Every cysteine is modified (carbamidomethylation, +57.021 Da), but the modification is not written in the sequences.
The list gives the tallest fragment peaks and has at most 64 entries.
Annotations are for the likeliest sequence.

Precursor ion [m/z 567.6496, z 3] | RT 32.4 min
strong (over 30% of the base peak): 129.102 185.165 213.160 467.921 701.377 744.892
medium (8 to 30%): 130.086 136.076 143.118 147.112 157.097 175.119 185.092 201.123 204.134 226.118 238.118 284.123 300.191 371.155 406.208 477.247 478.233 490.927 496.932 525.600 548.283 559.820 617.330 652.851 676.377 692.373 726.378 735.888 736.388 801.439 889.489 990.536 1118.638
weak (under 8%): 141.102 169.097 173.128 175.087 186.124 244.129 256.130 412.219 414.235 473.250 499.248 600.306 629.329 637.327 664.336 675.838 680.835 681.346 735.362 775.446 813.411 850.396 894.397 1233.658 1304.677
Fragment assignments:
m/z 129.102: y1-H2O
m/z 130.086: y1-NH3
m/z 141.102: internal PA-CO
m/z 147.112: y1
m/z 157.097: internal SP-CO
m/z 169.097: internal PA
m/z 173.128: internal LS-CO
m/z 185.092: internal SP
m/z 185.165: a2
m/z 186.124: y2-H2O
m/z 201.123: internal LS
m/z 204.134: y2
m/z 213.160: b2
m/z 238.118: internal SPA-H2O
m/z 244.129: internal DK
m/z 256.130: internal SPA
m/z 284.123: internal PAD
m/z 300.191: b3
m/z 371.155: internal SPAD
m/z 406.208: y3
m/z 412.219: internal PADK
m/z 467.921: y13 3+
m/z 473.250: internal KAAW[Oxidation]
m/z 477.247: y4
m/z 496.932: y14 3+
m/z 548.283: y5
m/z 559.820: y10 2+
m/z 617.330: y11 2+
m/z 652.851: y12 2+
m/z 676.377: y6
m/z 692.373: y13-H2O 2+
m/z 701.377: y13 2+
m/z 735.888: y14-H2O 2+
m/z 736.388: y14-H2O 2+ 13C
m/z 744.892: y14 2+
m/z 775.446: y7
m/z 801.439: y15 2+
m/z 889.489: y8
m/z 990.536: y9
m/z 1118.638: y10
m/z 1233.658: y11
Suggested sequence: VLSPADKTNVKAAW[Oxidation]GK (strong, 90%)
Molecular formula: C76H125N21O23 | Calculated monoisotopic mass: 1699.9257 Da | Error: +0.7 ppm | Explained intensity: 84% | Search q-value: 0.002 | Protein match: Hemoglobin subunit alpha (HBA1, P69905)

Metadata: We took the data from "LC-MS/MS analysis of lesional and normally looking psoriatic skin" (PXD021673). Organism: Homo sapiens. Sample details: material: healthy skin; clinical group: healthy volunteer. The digesting enzyme was trypsin. Acquisition: HCD on Q Exactive.